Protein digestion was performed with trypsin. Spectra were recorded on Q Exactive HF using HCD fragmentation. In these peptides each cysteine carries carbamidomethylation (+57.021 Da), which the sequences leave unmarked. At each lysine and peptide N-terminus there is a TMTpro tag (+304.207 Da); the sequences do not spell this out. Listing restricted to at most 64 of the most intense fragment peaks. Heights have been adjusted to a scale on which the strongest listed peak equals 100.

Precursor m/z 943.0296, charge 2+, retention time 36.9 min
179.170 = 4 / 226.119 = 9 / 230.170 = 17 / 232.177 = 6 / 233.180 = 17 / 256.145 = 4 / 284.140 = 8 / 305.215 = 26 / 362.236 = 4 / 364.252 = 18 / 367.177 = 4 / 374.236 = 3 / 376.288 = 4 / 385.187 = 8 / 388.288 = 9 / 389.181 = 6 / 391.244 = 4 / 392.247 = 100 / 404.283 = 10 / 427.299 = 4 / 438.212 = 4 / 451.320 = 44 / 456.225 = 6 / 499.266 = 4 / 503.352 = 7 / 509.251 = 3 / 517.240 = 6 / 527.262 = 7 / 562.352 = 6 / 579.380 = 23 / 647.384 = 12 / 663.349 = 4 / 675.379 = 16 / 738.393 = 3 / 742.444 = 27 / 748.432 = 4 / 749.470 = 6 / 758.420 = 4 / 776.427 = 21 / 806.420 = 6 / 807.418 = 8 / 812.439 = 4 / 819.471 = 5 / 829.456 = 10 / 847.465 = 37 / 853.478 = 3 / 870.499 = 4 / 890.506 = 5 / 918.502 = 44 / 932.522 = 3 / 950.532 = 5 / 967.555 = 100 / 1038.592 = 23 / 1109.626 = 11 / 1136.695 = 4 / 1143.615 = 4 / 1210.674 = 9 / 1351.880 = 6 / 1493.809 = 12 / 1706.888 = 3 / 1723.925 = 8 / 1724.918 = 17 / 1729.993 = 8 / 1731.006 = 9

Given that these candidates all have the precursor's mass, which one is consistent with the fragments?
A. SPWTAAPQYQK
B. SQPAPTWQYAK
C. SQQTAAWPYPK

Answer A: SPWTAAPQYQK. Matched b and y ions per candidate: 15 for A, 3 for B and 3 for C.

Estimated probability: 99%
Identified fragments: 226.119 [int(PQ)] | 256.145 [int(PW-CO)] | 284.140 [int(PW)] | 305.215 [cleaved tag] | 364.252 [a_1] | 367.177 [int(PWT-H2O)] | 385.187 [int(PWT)] | 389.181 [int(PQY)] | 392.247 [b_1] | 451.320 [y_1] | 456.225 [int(PWTA)] | 517.240 [int(PQYQ)] | 527.262 [int(PWTAA)] | 562.352 [y_2-NH3] | 579.380 [y_2] | 647.384 [a_3] | 675.379 [b_3] | 742.444 [y_3] | 748.432 [a_4] | 758.420 [b_4-H2O] | 776.427 [b_4] | 819.471 [a_5] | 829.456 [b_5-H2O] | 847.465 [b_5] | 853.478 [y_4-NH3] | 870.499 [y_4] | 890.506 [a_6] | 918.502 [b_6] | 950.532 [y_5-NH3] | 967.555 [y_5] | 1038.592 [y_6] | 1109.626 [y_7] | 1143.615 [b_8] | 1210.674 [y_8] | 1493.809 [y_10]